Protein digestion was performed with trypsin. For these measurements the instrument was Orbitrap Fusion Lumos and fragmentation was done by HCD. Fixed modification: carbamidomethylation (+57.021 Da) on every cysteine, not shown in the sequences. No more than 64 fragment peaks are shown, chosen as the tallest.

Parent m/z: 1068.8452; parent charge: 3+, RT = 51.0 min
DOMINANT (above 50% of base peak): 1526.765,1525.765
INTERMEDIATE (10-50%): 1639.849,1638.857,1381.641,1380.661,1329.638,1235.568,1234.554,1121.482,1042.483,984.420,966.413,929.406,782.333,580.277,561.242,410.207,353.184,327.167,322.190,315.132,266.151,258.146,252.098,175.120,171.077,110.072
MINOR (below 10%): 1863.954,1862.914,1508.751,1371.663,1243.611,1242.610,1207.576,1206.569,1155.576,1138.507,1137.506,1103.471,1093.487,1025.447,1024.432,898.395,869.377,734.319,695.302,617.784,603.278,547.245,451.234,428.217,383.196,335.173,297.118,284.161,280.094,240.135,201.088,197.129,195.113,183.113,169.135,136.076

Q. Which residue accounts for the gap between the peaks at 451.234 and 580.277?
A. The difference is 129.043, which corresponds to glutamate (E), residue mass 129.043.

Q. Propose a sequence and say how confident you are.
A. SGLSTPPASYSMYSHLPVSSLLFSDEEFR, probability 0.99

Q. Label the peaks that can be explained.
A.
110.072  imm(H)
136.076  imm(Y)
169.135  int PV-CO
175.120  y1
195.113  int PP
197.129  int PV
240.135  b3-H2O
258.146  b3
266.151  int PPA
284.161  int PVS
322.190  y2
327.167  b4-H2O
353.184  int PPAS
383.196  int STPP
428.217  b5-H2O
451.234  y3
580.277  y4
603.278  int PPASYS
695.302  y5
782.333  y6
929.406  y7
1042.483  y8
1155.576  y9
1242.610  y10
1243.611  y10+i
1329.638  y11
1371.663  y24-NH3^2
1508.751  y13-NH3
1525.765  y13
1526.765  y13+i
1638.857  y14
1639.849  y14+i

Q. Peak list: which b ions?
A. b3.

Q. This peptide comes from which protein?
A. B-cell lymphoma 6 protein (BCL6, P41182), residues 186 to 214.